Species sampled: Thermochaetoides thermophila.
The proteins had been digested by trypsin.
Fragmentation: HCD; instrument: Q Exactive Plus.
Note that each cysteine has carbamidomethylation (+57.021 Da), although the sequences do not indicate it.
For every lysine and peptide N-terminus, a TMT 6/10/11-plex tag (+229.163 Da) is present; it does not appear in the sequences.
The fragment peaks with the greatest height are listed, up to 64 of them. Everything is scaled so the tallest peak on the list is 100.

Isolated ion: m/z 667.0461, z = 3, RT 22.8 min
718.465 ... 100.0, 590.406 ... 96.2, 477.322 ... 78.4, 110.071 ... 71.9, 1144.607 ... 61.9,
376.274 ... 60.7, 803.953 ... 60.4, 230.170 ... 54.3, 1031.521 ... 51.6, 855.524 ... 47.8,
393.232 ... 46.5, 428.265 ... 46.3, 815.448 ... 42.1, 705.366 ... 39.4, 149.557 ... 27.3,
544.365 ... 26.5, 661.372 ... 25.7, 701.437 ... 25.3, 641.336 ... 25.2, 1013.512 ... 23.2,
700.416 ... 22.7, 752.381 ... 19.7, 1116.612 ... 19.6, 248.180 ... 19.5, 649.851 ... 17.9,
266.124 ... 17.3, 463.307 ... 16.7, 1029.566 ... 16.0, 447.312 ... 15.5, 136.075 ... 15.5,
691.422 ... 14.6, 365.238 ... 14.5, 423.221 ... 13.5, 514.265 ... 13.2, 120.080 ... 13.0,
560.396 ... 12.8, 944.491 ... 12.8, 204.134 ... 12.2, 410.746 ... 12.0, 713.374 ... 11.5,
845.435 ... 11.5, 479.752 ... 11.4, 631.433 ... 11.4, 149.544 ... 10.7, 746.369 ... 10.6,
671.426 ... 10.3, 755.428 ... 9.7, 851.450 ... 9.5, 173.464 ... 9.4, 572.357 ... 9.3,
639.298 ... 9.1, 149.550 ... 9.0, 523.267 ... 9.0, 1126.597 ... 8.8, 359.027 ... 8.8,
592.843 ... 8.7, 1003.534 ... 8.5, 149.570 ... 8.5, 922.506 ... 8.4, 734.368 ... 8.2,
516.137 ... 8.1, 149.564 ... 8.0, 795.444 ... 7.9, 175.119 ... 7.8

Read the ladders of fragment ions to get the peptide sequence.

The precursor has m/z 667.0461 and charge 3+, which gives a neutral mass of 1998.116 Da.

Here is the y series, read from the C-terminus and starting from water plus a proton (19.018):
y1 376.274: +357.256 = K(+229.16)
y2 477.322: +101.048 = T
y3 590.406: +113.084 = L/I
y4 718.465: +128.059 = Q
y5 855.524: +137.059 = H
From the final y ion to the full peptide (MH+): 1143.60 = a gap, left open

b-ion series, N-terminus onward, starting at 1.007 (a proton):
b1 393.232: +392.225 = Y with the terminal +229.16
b? 700.416: +307.184 = a gap, left open
b? 815.448: +115.032 = D
b? 944.491: +129.043 = E
b? 1031.521: +87.030 = S
b? 1144.607: +113.086 = L/I

Reading, N- to C-terminus: Y<gap 307.184>DESLHQLTK (unresolved stretches are given as masses). Each L may be isoleucine.

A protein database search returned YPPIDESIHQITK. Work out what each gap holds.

PPI accounts for the 307.184 gap (calc. 307.190).
Calculated mass 1998.119 Da; observed 1998.116 Da.

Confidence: firm
Annotated peaks: y4 718.47, y3 590.41, y2 477.32, immonium H 110.07, b8 1144.61, y1 376.27, y12^2 803.95, tag ion 230.17, b7 1031.52, y5 855.52, b1 393.23, y5^2 428.27, b5 815.45, b10^2 705.37, parent-NH3^3 661.37, y4-NH3 701.44, b9^2 641.34, b7-H2O 1013.51, b4 700.42, a8 1116.61, int. HQ 266.12, immonium Y 136.08, a1 365.24, int. PPID 423.22, b6 944.49, y11^2 755.43, int. PPIDES 639.30, b8-H2O 1126.60, y8^2 592.84, a7 1003.53, y12-NH3^2 795.44